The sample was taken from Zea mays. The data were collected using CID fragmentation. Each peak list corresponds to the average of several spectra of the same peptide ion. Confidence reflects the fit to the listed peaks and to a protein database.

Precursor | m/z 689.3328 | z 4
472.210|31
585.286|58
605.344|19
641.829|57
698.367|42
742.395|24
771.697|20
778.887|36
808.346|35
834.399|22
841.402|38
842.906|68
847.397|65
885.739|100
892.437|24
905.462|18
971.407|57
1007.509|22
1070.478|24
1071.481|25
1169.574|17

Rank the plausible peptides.
VDDINHNYVEC(cam)LLYTYHHLAHK
Reliability: 99%

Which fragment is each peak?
{"585.286": "y9^2", "605.344": "y5", "641.829": "y10^2", "698.367": "y11^2", "742.395": "y6", "808.346": "b7", "834.399": "y13-NH3^2", "842.906": "y13^2", "847.397": "y20^3", "885.739": "y21^3", "892.437": "y14^2", "905.462": "y7", "971.407": "b8", "1070.478": "b9", "1071.481": "b9+i", "1169.574": "y9"}

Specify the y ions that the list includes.
y5, y6, y7, y9, y10, y11, y13, y14, y20 and y21.

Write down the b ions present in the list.
b7, b8 and b9.